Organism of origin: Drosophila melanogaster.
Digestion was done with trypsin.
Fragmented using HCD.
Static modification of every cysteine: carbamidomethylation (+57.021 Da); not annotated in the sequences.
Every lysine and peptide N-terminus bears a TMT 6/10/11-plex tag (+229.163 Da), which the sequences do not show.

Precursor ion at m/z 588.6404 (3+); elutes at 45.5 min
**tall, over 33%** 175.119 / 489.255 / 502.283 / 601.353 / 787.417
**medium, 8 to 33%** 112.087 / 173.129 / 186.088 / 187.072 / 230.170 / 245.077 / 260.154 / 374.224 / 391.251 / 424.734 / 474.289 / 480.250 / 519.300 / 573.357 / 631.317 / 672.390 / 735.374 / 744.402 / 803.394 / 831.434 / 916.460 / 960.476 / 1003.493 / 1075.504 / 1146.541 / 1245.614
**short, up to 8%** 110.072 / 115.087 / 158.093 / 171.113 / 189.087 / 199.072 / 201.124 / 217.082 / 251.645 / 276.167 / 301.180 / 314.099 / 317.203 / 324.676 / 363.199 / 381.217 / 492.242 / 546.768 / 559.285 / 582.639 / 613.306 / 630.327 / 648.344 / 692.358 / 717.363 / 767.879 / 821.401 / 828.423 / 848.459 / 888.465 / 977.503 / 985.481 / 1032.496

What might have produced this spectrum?
1. SGQVADESLESTRR 99%

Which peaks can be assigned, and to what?
  112.087 Imm-R-NH3
  158.093 y1-NH3
  171.113 VA internal
  173.129 SL-CO internal
  175.119 y1
  186.088 GQ internal
  187.072 AD internal
  189.087 ST internal
  199.072 ES-H2O internal
  201.124 SL internal
  217.082 ES internal
  230.170 cleaved tag
  245.077 DE internal
  260.154 y4++
  317.203 b1
  324.676 y5++
  374.224 b2
  381.217 y6++
  424.734 y7++
  474.289 a3
  480.250 y8-H2O++
  489.255 y8++
  502.283 b3
  519.300 y4
  546.768 y9++
  573.357 a4
  582.639 precursor-H2O+++
  601.353 b4
  630.327 y5-H2O
  631.317 y5-NH3
  648.344 y5
  672.390 b5
  744.402 y6-NH3
  787.417 b6
  831.434 y7-NH3
  848.459 y7
  888.465 a7
  916.460 b7
  960.476 y8-NH3
  977.503 y8
  985.481 b8-H2O
  1003.493 b8
  1075.504 y9-NH3
  1146.541 y10-NH3
  1245.614 b10